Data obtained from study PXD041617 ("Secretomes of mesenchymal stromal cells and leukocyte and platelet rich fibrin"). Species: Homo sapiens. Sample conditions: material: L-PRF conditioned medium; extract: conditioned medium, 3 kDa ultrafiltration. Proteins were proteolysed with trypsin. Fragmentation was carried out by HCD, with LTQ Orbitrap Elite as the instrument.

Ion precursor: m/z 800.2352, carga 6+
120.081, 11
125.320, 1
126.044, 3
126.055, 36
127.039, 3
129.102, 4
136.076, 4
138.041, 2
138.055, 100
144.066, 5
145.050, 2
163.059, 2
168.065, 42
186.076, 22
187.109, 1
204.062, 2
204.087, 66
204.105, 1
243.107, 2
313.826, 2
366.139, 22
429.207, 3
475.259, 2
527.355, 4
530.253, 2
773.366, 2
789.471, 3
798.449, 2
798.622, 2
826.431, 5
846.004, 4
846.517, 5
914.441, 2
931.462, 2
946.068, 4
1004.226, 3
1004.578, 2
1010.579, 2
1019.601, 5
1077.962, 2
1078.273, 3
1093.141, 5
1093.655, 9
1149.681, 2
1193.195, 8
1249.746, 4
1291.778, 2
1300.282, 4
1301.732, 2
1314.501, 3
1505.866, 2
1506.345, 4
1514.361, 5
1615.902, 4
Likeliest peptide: VSNQTLSLFFTVLQDVPVRDLKPAIVK, glycosylated (about 1769 Da of glycan, composition uncertain)
Probability: 90%
Observed mass: 4795.368 Da
Assignments: 527.355 -> y5; 789.471 -> y14(2+); 846.004 -> y15(2+); 946.068 -> y17(2+); 1019.601 -> y18(2+); 1093.141 -> y19(2+); 1149.681 -> y20(2+); 1193.195 -> y21(2+); 1249.746 -> y22(2+); 1300.282 -> y23(2+); 187.109 -> b2; 429.207 -> b4; 530.253 -> b5; 129.102 -> y1-H2O; 826.431 -> b8-NH3; 138.055 -> oxonium HexNAc fragment; 144.066 -> oxonium HexNAc fragment; 168.065 -> oxonium HexNAc-2H2O; 186.076 -> oxonium HexNAc-H2O; 204.087 -> oxonium HexNAc; 366.139 -> oxonium HexHexNAc; 1514.361 -> Y0(2+); 1615.902 -> Y1(2+); 243.107 -> internal NQ; 120.081 -> imm(F)